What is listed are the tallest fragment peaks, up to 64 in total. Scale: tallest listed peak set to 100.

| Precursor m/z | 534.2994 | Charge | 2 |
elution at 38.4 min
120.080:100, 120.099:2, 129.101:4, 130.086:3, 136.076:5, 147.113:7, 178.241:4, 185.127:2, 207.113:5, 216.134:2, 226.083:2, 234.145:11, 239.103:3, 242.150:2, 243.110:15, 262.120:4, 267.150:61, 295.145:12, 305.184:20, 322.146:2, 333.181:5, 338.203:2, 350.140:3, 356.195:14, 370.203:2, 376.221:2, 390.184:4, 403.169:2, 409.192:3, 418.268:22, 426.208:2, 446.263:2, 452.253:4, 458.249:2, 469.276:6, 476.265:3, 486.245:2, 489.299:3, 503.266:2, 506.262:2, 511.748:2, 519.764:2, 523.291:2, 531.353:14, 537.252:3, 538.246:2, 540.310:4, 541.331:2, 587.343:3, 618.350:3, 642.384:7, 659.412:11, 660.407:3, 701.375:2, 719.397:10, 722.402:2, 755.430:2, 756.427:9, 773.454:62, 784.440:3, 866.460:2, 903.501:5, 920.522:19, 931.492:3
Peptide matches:
#1 FFNQILASK 99%
Mods: none | Chemical formula: C51H78N12O13 | Mass error: +2.9 ppm | Explained intensity: 79% | Cleavages seen: 8 of 8 | Order not fixed by the main ion series: none
Annotation:
immonium F 120.080
y1-H2O 129.101
y1-NH3 130.086
y1 147.113
y2-H2O 216.134
y2 234.145
internal QI 242.150
internal NQ 243.110
internal FN 262.120
a2 267.150
b2 295.145
y3 305.184
internal NQI 356.195
b3 409.192
y4 418.268
y8-NH3 2+ 452.253
internal NQIL 469.276
internal FNQI 503.266
y5 531.353
b4 537.252
y6-NH3 642.384
y6 659.412
y7-NH3 756.427
y7 773.454
y8-NH3 903.501
y8 920.522

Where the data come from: Organism(s): Pyropia haitanensis. Recorded for this sample: material: thalli; treatment: hydrated (control). The protease here was trypsin. Mass spectrometer: Orbitrap Fusion Lumos. Fragmentation method: HCD.